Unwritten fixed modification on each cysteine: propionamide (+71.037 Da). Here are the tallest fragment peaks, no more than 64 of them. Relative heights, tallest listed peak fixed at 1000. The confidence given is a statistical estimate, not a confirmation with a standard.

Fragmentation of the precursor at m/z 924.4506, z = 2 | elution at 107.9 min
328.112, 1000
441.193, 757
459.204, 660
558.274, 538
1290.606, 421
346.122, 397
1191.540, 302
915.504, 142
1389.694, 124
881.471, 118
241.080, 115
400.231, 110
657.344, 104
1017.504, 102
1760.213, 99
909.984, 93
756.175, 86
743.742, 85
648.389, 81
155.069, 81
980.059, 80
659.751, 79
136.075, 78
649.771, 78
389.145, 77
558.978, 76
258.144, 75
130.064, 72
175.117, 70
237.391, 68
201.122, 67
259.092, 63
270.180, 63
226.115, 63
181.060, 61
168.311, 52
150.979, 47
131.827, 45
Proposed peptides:
* [+42.0106]-SESLVVCDVAEDLVEK [probable]
Modifications: acetylation on the N-terminus
Formula: C78H130N18O31S
Calculated mass: 1846.8870 Da
Precursor error: -0.2 ppm
Source protein: Glia maturation factor beta (GMFB, P60983)
Position in protein: 2-17
Organism: Homo sapiens
Measured neutral mass: 1846.887 Da
Residues the ladder does not order: S1-E2, D8-K16
What each peak is:
m/z 201.122: internal-SL
m/z 241.080: b2-H2O
m/z 258.144: y2-H2O
m/z 259.092: b2
m/z 328.112: b3-H2O
m/z 346.122: b3
m/z 389.145: internal-VCD
m/z 441.193: b4-H2O
m/z 459.204: b4
m/z 558.274: b5
m/z 657.344: b6
m/z 1017.504: y9
m/z 1191.540: y10
m/z 1290.606: y11
m/z 1389.694: y12

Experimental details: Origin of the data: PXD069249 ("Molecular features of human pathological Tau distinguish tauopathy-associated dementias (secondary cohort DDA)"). This sample is of Homo sapiens origin. Conditions of this sample: material: brain tissue, Brodmann area 39; extract: sarkosyl-insoluble fraction; clinical group: Pick's disease. Digestion enzyme: trypsin. The mass spectrometer used was Q Exactive HF, with HCD as the fragmentation method.